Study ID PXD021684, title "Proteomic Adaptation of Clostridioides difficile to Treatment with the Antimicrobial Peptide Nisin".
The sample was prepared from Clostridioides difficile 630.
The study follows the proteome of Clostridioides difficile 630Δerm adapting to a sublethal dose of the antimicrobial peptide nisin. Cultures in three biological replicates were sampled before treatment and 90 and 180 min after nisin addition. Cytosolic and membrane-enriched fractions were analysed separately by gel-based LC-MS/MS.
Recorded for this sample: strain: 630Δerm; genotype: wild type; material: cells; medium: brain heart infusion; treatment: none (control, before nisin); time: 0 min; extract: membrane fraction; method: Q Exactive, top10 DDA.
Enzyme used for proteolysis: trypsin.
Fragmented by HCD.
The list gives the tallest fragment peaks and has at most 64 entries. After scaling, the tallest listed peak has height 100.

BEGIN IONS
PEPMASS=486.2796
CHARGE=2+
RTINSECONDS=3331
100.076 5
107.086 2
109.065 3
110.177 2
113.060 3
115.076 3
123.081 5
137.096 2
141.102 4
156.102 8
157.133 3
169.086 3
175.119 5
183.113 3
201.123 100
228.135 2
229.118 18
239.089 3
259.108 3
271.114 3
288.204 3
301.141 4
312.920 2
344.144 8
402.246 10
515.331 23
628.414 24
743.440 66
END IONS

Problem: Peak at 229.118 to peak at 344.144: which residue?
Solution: The gap is 115.026, which matches aspartate (D), residue mass 115.027.

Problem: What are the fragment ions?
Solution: 175.119 = y1, 288.204 = y2, 402.246 = y3, 515.331 = y4, 628.414 = y5, 743.440 = y6, 229.118 = b2, 344.144 = b3, 201.123 = a2, 228.135 = internal LN

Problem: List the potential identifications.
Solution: DIDILNLR (prob. 99%)

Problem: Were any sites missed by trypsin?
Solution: Zero.